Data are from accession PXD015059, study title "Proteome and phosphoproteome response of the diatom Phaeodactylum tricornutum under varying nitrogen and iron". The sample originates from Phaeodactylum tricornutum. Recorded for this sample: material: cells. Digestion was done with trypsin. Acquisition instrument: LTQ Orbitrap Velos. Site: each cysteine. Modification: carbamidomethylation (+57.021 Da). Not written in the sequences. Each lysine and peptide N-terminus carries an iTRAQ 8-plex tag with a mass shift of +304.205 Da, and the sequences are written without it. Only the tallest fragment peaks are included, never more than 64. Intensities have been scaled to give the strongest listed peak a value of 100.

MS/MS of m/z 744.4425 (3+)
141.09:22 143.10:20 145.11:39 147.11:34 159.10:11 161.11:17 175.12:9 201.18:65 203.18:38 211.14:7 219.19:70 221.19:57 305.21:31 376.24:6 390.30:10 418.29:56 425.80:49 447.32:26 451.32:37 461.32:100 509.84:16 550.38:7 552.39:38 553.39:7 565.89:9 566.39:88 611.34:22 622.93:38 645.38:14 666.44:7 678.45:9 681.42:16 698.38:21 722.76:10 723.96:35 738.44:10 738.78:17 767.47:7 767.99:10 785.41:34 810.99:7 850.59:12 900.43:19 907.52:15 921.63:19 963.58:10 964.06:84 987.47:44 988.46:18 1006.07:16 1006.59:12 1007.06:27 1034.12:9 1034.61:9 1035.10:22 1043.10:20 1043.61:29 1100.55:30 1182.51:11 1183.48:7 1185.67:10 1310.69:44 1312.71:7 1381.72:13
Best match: LKAPILSDSSCK [0.99]
Mods: only the fixed ones; Molecular formula: C77[13C]21H171N24[15N]3O28S; Explained intensity: 49%; Bonds covered: 11 of 11; Source protein: Serine protease 1 (PRSS1, P00760); Protein positions: 161-172; Protein's organism: Bos taurus; Observed mass: 2230.306 Da; Peptide ends: one end was not made by the enzyme; Stretches of unproven order: none
Ion assignments: y1 +K 451.32, y2 +C 611.34, y3 +S 698.38, y4 +S 785.41, y5 +D 900.43, y6 +S 987.47, y7 +L 1100.55, y9 +PI 1310.69, y10 +A 1381.72, y11(2+) +K 907.52, b1 +L 418.29, b2 +K 850.59, b2(2+) 425.80, b3 +A 921.63, b3(2+) 461.32, b4(2+) +P 509.84, b5(2+) +I 566.39, b6(2+) +L 622.93, b7(2+) +S 666.44, b8(2+) +D 723.96, b9(2+) +S 767.47, b10(2+) +S 810.99, a1 390.30, precursor-18(3+) 738.44, precursor-17(3+) 738.78, internal-PI 211.14, whole tag 305.21